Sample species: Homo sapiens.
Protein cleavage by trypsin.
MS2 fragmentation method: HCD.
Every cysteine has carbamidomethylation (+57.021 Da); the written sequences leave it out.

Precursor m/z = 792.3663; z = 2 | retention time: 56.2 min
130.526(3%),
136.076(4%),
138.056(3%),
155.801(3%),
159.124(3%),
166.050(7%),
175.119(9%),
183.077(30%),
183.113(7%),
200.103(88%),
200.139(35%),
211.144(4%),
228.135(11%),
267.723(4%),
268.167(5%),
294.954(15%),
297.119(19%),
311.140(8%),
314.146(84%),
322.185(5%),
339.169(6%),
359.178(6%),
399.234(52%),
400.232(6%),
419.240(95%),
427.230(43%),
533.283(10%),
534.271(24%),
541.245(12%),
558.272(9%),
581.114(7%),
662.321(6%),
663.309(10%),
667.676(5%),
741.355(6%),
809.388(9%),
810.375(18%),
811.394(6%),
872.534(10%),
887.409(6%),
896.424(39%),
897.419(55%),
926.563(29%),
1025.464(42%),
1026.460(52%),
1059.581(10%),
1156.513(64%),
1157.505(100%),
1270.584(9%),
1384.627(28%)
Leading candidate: AQNIMESFEN(+0.98)PFR [probable, 90%]
Calculated mass: 1582.7086 Da
Share of listed intensity explained: 71%
Bonds covered: 11 of 12
Protein: Exosome complex component 10 (EXOSC10, Q01780)
Organism: Homo sapiens
Measured neutral mass: 1582.718 Da
Order not fixed by the main ion series: A1-Q2
Fragment assignments:
130.526(3%) = unassigned,
136.076(4%) = unassigned,
138.056(3%) = unassigned,
155.801(3%) = unassigned,
159.124(3%) = unassigned,
166.050(7%) = unassigned,
175.119(9%) = y1,
183.077(30%) = b2-NH3,
183.113(7%) = unassigned,
200.103(88%) = b2,
200.139(35%) = internal-NI-CO,
211.144(4%) = unassigned,
228.135(11%) = internal-NI,
267.723(4%) = unassigned,
268.167(5%) = unassigned,
294.954(15%) = unassigned,
297.119(19%) = b3-NH3,
311.140(8%) = unassigned,
314.146(84%) = b3,
322.185(5%) = y2,
339.169(6%) = unassigned,
359.178(6%) = internal-NIM,
399.234(52%) = a4,
400.232(6%) = unassigned,
419.240(95%) = y3,
427.230(43%) = b4,
533.283(10%) = unassigned,
534.271(24%) = y4,
541.245(12%) = b5-NH3,
558.272(9%) = b5,
581.114(7%) = unassigned,
662.321(6%) = unassigned,
663.309(10%) = y5,
667.676(5%) = unassigned,
741.355(6%) = unassigned,
809.388(9%) = unassigned,
810.375(18%) = y6,
811.394(6%) = unassigned,
872.534(10%) = unassigned,
887.409(6%) = unassigned,
896.424(39%) = unassigned,
897.419(55%) = y7,
926.563(29%) = unassigned,
1025.464(42%) = unassigned,
1026.460(52%) = y8,
1059.581(10%) = unassigned,
1156.513(64%) = unassigned,
1157.505(100%) = y9,
1270.584(9%) = y10,
1384.627(28%) = y11